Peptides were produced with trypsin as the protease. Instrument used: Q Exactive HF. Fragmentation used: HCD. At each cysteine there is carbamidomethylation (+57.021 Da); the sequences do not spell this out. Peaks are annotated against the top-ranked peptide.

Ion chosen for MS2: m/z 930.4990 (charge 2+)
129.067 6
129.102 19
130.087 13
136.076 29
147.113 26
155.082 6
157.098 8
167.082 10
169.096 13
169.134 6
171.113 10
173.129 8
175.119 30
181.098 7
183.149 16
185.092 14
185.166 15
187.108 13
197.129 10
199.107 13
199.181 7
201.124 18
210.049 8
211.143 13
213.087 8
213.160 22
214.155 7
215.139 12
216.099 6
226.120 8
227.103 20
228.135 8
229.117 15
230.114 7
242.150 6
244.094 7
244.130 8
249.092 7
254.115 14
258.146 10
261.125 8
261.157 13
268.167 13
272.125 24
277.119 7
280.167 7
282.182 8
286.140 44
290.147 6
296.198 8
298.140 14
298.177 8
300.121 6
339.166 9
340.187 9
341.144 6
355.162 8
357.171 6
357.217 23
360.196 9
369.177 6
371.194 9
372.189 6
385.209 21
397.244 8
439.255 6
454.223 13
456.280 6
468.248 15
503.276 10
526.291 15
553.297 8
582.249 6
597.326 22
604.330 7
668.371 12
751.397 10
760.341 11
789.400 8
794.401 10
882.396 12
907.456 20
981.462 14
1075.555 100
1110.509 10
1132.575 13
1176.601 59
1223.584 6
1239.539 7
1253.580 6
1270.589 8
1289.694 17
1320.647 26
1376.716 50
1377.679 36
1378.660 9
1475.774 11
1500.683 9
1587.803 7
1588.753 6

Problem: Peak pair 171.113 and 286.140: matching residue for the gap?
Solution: Subtraction gives 115.027, which matches the residue mass of aspartate (D) (115.027).

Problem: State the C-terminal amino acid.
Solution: Arginine [R].

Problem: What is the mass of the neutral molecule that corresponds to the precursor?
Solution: M = (m/z − 1.00728) × 2 = 1858.983 Da.

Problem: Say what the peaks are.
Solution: 175.119 is y1, 907.456 is y8, 1075.555 is y10, 1176.601 is y11, 1289.694 is y12, 1376.716 is y13, 1475.774 is y14, 171.113 is b2, 286.140 is b3, 385.209 is b4, 553.297 is b6-H2O, 258.146 is a3, 272.125 is int GDV, 371.194 is int GDVV, 136.076 is Y immonium

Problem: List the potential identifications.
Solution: LGDVVSITPAPNLSYGTR (firm)

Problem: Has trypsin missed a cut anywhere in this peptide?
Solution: No missed sites.